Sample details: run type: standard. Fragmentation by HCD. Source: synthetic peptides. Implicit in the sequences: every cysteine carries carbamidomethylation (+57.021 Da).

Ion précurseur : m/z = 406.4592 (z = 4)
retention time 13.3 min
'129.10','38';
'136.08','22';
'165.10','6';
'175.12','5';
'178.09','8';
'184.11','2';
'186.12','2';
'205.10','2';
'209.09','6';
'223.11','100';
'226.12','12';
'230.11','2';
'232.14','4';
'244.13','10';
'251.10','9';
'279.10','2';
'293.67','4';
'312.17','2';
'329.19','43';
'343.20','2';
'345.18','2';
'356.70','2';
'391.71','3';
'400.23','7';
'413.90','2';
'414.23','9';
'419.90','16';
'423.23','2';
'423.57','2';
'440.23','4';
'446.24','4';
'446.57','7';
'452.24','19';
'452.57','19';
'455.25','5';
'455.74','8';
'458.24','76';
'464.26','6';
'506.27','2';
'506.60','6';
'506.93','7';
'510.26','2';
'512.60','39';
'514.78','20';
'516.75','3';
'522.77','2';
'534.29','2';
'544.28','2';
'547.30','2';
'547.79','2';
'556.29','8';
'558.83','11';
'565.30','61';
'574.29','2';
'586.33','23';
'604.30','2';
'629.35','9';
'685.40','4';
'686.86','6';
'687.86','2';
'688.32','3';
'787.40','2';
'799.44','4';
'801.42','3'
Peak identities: 175.12 y1 +R, 232.14 y2 +G, 329.19 y3 +P, 165.10 y3²⁺, 586.33 y5 +KE, 293.67 y5²⁺, 685.40 y6 +V, 343.20 y6²⁺, 799.44 y7 +N, 400.23 y7²⁺, 464.26 y8²⁺ +Q, 514.78 y9²⁺ +T, 565.30 y10²⁺ +T, 629.35 y11²⁺ +K, 419.90 y11³⁺, 686.86 y12²⁺ +D, 512.60 y13³⁺ +Y, 251.10 b2 +SY, 312.17 y3-NH3, 440.23 y4-H2O, 391.71 y7-NH3²⁺, 455.25 y8-H2O²⁺, 455.74 y8-NH3²⁺, 506.27 y9-NH3²⁺, 556.29 y10-H2O²⁺, 574.29 b10-H2O²⁺, 223.11 a2, 230.11 TQ internal, 244.13 DK internal, 279.10 YD internal, 345.18 DKT internal, 136.08 immonium Y
Potential peptides:
#1 SYDKTTQNVKEPGR, probability 99%
Modified residues: none; Mass error: +1.0 ppm; Matched intensity: 62%; Bonds covered: 12 of 13